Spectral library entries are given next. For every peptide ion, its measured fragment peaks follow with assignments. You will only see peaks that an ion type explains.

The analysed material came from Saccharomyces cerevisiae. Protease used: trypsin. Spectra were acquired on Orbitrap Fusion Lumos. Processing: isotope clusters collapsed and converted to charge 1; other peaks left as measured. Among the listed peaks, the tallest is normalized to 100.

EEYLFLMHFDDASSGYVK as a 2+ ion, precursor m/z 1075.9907
231.0976 7 a2
241.0821 5 b2-H2O
246.1815 15 y2
259.0928 45 b2
261.1603 7 internal-LF
269.1074 6 internal-MH
277.1544 6 internal-YL
404.1463 23 b3-H2O
409.2454 5 y3
422.1566 46 b3
424.2249 6 internal-YLF
466.2652 10 y4
515.1879 5 internal-HFDD
517.2309 13 b4-H2O
535.2421 18 b4
553.2996 7 y5
640.3322 10 y6
654.3140 9 a5
664.3009 11 b5-H2O
682.3101 16 b5
711.3677 23 y7
767.3952 5 a6
777.3839 5 b6-H2O
795.3945 11 b6
826.3967 14 y8
941.4222 23 y9
1063.4929 12 b8
1088.4912 47 y10
1225.5500 100 y11
1325.5881 5 b10
1356.5911 65 y12
1440.6172 13 b11
1469.6744 42 y13
1511.6500 5 b12
1616.7451 47 y14
1729.8373 10 y15
1742.7404 15 b15
1905.8077 11 b16
Confidence: 99%

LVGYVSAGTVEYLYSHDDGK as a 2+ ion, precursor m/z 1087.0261
185.1648 27 a2
193.0971 9 internal-GY-CO
204.1349 5 y2
213.1598 23 b2
221.0922 10 internal-GY
270.1814 26 b3
319.1613 5 y3
320.1611 31 internal-VGY
405.2500 33 a4
407.1935 3 internal-GYVS
419.2291 9 internal-VGYV
433.2450 19 b4
434.1880 8 y4
455.1546 4 internal-SHDD
504.3188 6 a5
527.2476 3 internal-YLYS
532.3135 4 b5
553.2404 7 y5-H2O
571.2482 26 y5
640.2707 7 y6-H2O
658.2805 42 y6
803.3274 4 y7-H2O
821.3446 42 y7
934.4283 27 y8
1079.4847 6 y9-H2O
1097.4901 31 y9
1208.5303 7 y10-H2O
1226.5338 39 y10
1325.6030 23 y11
1408.6322 4 y12-H2O
1426.6514 20 y12
1465.6571 15 y13-H2O
1483.6722 62 y13
1536.6899 9 y14-H2O
1554.7087 36 y14
1623.7322 16 y15-H2O
1641.7416 100 y15
1740.8132 32 y16
1960.8981 9 y18
Confidence: 99%

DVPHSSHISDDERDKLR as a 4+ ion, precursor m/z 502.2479
187.1080 45 a2
215.1032 6 b2
344.2172 5 y5²⁺
416.2987 7 y3
466.2490 6 y7²⁺
531.3279 4 y4
546.2460 5 internal-PHSSH
770.3839 7 y13-H2O²⁺
816.4706 64 y6
847.9164 4 y14²⁺
1133.5558 30 y9
1246.6425 18 y10
1470.7307 14 y12
1557.7642 62 y13
1676.8115 12 y14-H2O
1694.8239 44 y14
1773.8655 17 y15-H2O
1791.8778 100 y15
Confidence: 99%

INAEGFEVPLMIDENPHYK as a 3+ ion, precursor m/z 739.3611
200.1395 5 a2
211.1081 5 b2-NH3
228.1342 31 b2
299.1712 8 b3
334.1395 8 internal-EGF
544.2897 20 y4
678.8360 17 y11²⁺
787.3735 8 y6
860.4127 6 b8
902.4008 24 y7
1015.4847 25 y8
1146.5278 32 y9
1259.6133 9 y10
1356.6631 100 y11
1584.7694 5 y13
Confidence: 99%

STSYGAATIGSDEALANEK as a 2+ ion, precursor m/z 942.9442
189.0870 5 b2
221.0920 4 internal-YG
223.1079 8 internal-SY-CO
251.1026 5 internal-SY
258.1088 20 b3-H2O
258.1449 5 y2-H2O
276.1560 5 y2
290.1142 4 internal-SYG-H2O
292.1295 5 internal-YGA
308.1247 9 internal-SYG
373.1725 9 y3-NH3
379.1616 7 internal-SYGA
390.1991 17 y3
421.1708 4 b4-H2O
461.2365 31 y4
549.2324 7 b6-H2O
567.2416 4 b6
574.3207 23 y5
620.2678 4 b7-H2O
645.3583 12 y6
721.3179 6 b8-H2O
774.4000 10 y7
889.4267 8 y8
976.4601 16 y9
1015.4688 6 y10-H2O
1016.4532 4 y10-NH3
1033.4819 100 y10
1146.5662 36 y11
1229.5956 4 y12-H2O
1247.6141 46 y12
1300.6472 4 y13-H2O
1318.6509 37 y13
1389.6887 10 y14
1446.7091 27 y15
Confidence: 99%